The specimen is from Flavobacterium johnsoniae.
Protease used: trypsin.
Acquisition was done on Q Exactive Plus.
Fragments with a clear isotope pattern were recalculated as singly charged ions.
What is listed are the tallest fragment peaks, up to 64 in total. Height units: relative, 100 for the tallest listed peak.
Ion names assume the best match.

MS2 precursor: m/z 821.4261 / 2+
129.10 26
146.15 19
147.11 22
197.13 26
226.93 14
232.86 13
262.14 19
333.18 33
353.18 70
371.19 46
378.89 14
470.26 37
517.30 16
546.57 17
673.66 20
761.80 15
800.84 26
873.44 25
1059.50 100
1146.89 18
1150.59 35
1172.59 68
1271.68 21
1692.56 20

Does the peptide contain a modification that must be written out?
Yes, as follows: carbamidomethylation on E6.

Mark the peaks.
129.10 → y1-18
147.11 → y1
262.14 → y2
333.18 → y3
353.18 → b3-18
371.19 → b3
470.26 → b4
517.30 → y5
873.44 → y8
1059.50 → y9
1172.59 → y10

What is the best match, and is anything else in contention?
EIQVIE[Carbamidomethyl]NNQALADK [90%]

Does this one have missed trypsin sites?
None were missed.